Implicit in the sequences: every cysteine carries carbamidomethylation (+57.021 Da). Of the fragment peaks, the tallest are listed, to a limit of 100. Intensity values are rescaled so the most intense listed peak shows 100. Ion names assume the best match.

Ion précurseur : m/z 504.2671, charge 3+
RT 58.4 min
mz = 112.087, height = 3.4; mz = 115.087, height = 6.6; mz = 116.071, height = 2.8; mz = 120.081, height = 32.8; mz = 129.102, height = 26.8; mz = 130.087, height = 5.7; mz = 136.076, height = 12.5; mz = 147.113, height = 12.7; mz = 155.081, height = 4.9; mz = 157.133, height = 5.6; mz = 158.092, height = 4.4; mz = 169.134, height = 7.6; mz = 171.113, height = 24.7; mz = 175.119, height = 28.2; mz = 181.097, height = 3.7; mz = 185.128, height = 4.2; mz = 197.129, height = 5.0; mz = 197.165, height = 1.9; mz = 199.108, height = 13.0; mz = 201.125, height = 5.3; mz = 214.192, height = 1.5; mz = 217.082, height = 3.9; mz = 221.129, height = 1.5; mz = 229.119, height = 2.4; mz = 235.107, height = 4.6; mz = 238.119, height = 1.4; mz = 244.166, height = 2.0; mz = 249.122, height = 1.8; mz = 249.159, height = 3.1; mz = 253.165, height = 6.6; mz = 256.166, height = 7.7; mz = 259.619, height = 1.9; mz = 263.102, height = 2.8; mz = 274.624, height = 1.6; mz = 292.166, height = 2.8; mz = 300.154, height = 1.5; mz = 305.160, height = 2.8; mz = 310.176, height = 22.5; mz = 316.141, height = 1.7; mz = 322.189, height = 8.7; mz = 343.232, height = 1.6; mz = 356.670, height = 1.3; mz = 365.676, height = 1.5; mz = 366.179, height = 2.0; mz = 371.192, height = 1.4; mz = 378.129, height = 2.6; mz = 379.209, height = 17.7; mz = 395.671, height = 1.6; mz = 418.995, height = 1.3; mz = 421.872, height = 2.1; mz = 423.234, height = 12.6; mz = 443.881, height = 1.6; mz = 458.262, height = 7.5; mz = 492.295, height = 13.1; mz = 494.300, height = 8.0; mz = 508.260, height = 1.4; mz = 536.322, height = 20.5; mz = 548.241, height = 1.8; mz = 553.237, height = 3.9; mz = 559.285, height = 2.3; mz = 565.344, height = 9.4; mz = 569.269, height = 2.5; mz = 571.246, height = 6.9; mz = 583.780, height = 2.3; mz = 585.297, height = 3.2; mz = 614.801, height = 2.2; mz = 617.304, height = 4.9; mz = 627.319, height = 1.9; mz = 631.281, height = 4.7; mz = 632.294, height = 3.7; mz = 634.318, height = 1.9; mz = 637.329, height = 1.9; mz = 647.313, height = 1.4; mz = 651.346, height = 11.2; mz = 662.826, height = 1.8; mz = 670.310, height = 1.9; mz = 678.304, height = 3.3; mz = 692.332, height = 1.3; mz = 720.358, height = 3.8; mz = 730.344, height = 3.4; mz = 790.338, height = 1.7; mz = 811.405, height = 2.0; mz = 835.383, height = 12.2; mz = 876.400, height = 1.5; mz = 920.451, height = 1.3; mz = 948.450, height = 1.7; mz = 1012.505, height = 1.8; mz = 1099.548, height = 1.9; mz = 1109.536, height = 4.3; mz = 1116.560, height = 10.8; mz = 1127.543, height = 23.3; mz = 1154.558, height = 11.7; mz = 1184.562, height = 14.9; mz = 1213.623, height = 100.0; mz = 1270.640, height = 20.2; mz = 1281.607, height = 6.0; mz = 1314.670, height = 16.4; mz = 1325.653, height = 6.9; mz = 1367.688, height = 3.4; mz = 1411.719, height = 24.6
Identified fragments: [(112.087, "imm. R-NH3"), (120.081, "imm. F"), (158.092, "y1-NH3"), (169.134, "a2"), (175.119, "y1"), (197.129, "b2"), (300.154, "TPT internal"), (305.160, "y2-NH3"), (322.189, "y2"), (423.234, "y3"), (508.260, "y9(2+)"), (536.322, "y4"), (1099.548, "y10-NH3"), (1116.560, "y10"), (1213.623, "y11"), (1314.670, "y12"), (1411.719, "y13")]
Peptide call: VPTPTGSVVDLTFR and a sodium ion in place of a proton (+21.982 Da), position not fixed by the fragments
Estimated probability: 90%
Precursor neutral mass: 1509.779 Da

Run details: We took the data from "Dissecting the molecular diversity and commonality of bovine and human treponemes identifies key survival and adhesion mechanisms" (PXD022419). Conditions of this sample: material: cell pellet. Digestion: trypsin. Which instrument? Q Exactive.